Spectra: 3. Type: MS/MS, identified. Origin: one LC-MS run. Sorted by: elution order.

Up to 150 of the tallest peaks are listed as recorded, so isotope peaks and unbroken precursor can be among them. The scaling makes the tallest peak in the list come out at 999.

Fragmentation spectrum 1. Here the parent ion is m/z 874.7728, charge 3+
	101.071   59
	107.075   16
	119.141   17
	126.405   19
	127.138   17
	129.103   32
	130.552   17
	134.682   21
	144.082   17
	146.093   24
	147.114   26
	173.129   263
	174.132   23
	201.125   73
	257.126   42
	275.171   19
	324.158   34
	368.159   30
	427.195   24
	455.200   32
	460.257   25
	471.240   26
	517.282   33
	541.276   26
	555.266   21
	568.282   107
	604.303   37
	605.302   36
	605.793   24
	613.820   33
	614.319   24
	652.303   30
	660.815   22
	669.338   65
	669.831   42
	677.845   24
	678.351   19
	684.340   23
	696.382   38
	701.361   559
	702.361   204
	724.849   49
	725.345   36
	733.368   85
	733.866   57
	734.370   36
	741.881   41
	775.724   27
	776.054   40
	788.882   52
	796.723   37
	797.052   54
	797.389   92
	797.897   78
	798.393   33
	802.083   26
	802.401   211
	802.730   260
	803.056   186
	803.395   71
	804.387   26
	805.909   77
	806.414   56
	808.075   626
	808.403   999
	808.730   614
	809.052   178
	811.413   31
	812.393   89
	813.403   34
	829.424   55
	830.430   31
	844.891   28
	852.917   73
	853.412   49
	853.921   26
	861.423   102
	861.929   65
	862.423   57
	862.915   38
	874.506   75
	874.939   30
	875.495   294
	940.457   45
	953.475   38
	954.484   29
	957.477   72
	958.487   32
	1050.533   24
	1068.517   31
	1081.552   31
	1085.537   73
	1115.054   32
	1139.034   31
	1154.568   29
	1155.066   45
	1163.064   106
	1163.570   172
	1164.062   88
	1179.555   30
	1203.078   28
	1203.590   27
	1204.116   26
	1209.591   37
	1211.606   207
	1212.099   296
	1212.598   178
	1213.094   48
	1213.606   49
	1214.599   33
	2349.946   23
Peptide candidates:
1. TVPPEMIKQEQQQQQQPSGGQQK	99%
Peak labels:
101.071 immonium Q
129.103 y1-H2O
147.114 y1
173.129 a2
174.132 a2 iso1
201.125 b2
275.171 y2
324.158 PPE internal
427.195 PSGGQ internal
455.200 PPEM internal
460.257 y4
517.282 y5
568.282 PPEMI internal
604.303 y6
684.340 y7-NH3
696.382 PPEMIK internal
701.361 y7
702.361 y7 iso1
811.413 y8-H2O
812.393 y8-NH3
813.403 y8-NH3 iso1
829.424 y8
830.430 y8 iso1
940.457 y9-NH3
957.477 y9
958.487 y9 iso1
1068.517 y10-NH3
1085.537 y10
1154.568 y20-NH3 2+
1155.066 y20-NH3 2+ iso1
1163.064 y20 2+
1163.570 y20 2+ iso1
1164.062 y20 2+ iso2
1203.078 y21-NH3 2+
1211.606 y21 2+
1212.099 y21 2+ iso1
1212.598 y21 2+ iso2
1213.094 y21 2+ iso3

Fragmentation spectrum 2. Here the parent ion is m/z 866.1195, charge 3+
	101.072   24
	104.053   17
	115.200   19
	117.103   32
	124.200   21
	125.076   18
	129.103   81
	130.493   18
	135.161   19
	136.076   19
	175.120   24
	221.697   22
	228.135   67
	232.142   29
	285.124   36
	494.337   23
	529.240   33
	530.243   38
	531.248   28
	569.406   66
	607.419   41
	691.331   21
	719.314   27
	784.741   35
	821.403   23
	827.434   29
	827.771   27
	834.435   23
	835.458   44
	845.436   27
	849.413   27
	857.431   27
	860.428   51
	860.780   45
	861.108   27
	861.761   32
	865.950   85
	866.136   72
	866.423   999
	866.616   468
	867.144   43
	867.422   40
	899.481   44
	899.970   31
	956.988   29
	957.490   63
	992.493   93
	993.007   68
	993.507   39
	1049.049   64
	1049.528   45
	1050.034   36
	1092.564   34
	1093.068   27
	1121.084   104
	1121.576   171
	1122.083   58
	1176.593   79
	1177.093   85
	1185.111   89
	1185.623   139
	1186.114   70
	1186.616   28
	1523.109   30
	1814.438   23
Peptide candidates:
1. VQQGSIADELEIRPGDEILSVDGR	90%
Peak labels:
101.072 immonium Q
175.120 y1
228.135 b2
232.142 y2
899.481 y16 2+
956.988 y17 2+
957.490 y17 2+ iso1
1049.049 y19 2+
1092.564 y20 2+
1093.068 y20 2+ iso1
1121.084 y21 2+
1176.593 y22-NH3 2+
1177.093 y22-NH3 2+ iso1
1185.111 y22 2+
1185.623 y22 2+ iso1

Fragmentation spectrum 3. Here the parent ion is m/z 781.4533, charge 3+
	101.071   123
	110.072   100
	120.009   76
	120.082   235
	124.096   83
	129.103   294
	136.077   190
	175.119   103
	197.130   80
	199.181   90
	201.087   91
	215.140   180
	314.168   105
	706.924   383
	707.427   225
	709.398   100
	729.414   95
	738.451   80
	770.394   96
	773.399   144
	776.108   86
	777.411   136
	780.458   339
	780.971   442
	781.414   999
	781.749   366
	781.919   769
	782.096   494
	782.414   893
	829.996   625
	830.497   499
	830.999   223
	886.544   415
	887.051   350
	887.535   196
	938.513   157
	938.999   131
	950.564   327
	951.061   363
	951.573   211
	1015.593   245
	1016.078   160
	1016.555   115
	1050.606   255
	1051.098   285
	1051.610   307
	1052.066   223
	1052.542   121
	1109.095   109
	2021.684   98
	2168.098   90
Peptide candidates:
1. EIAEQLVFPVLVRPSYVIGGR	90%
Peak labels:
101.071 immonium Q
120.082 immonium F
136.077 immonium Y
175.119 y1
197.130 PV internal
201.087 AE internal
215.140 a2
314.168 b3
706.924 y13 2+
707.427 y13 2+ iso1
829.996 y15 2+
830.497 y15 2+ iso1
830.999 y15 2+ iso2
886.544 y16 2+
887.051 y16 2+ iso1
950.564 y17 2+
951.061 y17 2+ iso1
1050.606 y19 2+

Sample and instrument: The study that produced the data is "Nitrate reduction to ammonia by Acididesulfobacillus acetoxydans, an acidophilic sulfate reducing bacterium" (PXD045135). The sample comes from Acididesulfobacillus acetoxydans. Experimental condition: strain: DSM 29876; material: cells; medium: anoxic basal medium with glycerol and yeast extract; time: mid-exponential phase; treatment: nitrate as electron acceptor (20 mM nitrate). Digestion enzyme: trypsin. Instrument used: Orbitrap Exploris 480. Fragmentation used: HCD.